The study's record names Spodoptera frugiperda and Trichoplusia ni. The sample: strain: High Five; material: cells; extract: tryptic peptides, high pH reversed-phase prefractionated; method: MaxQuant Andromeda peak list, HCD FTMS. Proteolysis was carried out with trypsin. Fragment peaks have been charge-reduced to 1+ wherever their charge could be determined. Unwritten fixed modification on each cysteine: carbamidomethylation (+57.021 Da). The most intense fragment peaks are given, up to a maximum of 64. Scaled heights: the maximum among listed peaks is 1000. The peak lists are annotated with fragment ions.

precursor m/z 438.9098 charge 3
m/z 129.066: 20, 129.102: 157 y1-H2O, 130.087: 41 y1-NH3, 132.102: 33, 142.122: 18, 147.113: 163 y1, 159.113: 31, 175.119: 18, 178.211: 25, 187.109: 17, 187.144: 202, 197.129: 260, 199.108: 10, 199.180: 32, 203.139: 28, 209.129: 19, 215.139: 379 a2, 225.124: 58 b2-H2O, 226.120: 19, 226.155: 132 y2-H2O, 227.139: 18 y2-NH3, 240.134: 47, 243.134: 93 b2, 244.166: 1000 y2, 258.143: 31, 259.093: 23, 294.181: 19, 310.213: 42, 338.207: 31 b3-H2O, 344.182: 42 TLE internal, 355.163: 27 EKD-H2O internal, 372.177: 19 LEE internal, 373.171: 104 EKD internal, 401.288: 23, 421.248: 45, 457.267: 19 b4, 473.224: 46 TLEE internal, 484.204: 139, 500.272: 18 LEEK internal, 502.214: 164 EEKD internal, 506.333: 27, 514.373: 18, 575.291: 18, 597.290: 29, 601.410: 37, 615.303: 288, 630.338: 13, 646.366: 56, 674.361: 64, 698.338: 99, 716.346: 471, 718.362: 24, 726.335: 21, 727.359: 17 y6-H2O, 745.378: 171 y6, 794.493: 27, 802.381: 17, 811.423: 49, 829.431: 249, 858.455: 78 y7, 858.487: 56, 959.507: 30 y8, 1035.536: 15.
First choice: ELLTLEEKDPK - confident
Chemical formula: C58H99N13O21
Monoisotopic mass: 1313.7078 Da
Precursor error: -0.2 ppm
Neutral mass: 1313.708 Da
Stretches of unproven order: E1-L2, E6-D9